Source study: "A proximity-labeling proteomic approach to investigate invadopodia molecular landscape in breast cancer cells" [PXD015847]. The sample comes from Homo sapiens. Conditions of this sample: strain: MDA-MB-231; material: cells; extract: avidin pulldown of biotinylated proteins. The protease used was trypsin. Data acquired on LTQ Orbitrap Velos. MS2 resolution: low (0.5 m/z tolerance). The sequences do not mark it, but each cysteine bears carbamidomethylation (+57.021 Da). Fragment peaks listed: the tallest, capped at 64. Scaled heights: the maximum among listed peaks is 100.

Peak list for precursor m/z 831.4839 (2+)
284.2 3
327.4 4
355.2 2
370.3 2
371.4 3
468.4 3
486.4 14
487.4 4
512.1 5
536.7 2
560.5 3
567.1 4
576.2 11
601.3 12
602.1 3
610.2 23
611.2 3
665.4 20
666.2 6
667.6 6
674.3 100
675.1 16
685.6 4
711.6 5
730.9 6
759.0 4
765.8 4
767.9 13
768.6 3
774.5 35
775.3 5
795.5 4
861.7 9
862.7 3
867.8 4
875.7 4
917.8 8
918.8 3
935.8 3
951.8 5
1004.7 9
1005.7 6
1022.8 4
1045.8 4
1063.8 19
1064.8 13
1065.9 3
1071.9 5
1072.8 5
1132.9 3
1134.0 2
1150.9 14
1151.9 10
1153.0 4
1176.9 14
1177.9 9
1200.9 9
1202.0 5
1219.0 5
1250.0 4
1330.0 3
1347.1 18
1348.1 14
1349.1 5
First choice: N(deam)SIPVSPVRPKPIEK - low
Precursor neutral mass: 1660.953 Da
Assigned peaks: 486.4 y4, 711.6 y6, 867.8 y7, 1063.8 y9, 1150.9 y10, 576.2 y10 2+, 1250.0 y11, 1347.1 y12, 674.3 y12 2+, 795.5 b8, 951.8 b9, 1176.9 b11, 371.4 y3-H2O, 468.4 y4-H2O, 1045.8 y9-H2O, 1132.9 y10-H2O, 1330.0 y12-NH3, 487.4 y4 13C, 1064.8 y9 13C, 1151.9 y10 13C, 1177.9 b11 13C, 1348.1 y12 13C